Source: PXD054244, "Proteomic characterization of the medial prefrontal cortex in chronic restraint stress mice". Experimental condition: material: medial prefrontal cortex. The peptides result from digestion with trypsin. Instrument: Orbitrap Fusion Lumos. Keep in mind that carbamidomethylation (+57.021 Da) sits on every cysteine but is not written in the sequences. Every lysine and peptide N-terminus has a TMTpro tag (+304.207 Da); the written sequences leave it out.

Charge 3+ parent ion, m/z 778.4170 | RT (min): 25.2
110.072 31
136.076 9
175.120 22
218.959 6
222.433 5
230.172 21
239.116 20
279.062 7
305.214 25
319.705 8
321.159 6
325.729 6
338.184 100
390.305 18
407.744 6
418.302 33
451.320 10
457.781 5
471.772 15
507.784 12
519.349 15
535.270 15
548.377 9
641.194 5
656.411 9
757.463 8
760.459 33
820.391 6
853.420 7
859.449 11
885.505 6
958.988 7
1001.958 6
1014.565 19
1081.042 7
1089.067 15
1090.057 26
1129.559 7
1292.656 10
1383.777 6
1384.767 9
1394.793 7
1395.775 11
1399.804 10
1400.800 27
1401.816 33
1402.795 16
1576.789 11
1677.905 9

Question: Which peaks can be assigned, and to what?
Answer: 338.184: y2, 418.302: b1, 110.072: imm. H, 175.120: y1, 239.116: int(TH), 1014.565: y5, 390.305: a1, 471.772: b6²⁺, 519.349: b2, 507.784: y5²⁺, 1576.789: y10, 1292.656: y7, 656.411: b3, 136.076: imm. Y, 319.705: b3-H2O²⁺, 757.463: b4, 407.744: b5²⁺, 321.159: y2-NH3

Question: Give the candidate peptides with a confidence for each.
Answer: ITHTGQVYDEKDYR (90%)

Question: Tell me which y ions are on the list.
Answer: y1, y2, y5, y7 and y10.